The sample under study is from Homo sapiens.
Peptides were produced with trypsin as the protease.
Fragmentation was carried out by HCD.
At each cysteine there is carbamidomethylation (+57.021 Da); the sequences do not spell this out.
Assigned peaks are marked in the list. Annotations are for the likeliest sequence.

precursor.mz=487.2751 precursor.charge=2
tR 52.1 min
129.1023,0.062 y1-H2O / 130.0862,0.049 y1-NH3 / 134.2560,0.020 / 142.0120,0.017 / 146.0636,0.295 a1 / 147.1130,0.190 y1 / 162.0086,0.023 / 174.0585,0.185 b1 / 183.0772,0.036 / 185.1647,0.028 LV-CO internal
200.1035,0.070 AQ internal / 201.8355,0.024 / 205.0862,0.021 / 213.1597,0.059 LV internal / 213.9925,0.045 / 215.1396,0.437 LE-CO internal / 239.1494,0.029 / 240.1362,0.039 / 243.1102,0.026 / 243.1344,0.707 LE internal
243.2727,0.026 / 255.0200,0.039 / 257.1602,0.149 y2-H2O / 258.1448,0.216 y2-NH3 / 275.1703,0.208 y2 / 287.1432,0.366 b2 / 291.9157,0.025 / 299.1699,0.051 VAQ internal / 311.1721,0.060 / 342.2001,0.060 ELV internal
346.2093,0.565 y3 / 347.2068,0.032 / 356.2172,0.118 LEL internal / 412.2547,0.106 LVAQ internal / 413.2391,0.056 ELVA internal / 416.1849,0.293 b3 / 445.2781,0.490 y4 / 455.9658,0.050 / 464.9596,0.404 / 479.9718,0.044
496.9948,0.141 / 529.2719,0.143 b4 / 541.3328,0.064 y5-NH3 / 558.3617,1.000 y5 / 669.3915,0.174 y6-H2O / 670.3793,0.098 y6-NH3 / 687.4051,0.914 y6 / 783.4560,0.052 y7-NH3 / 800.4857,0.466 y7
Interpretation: (+42.01)-MLELVAQK
P(correct): 99%
Next best: nothing close
Calculated monoisotopic mass: 972.5314 Da
Precursor error: +4.4 ppm
Cleavages seen: 7 of 7
Species: Homo sapiens
Measured neutral mass: 972.536 Da
Order taken from the database: none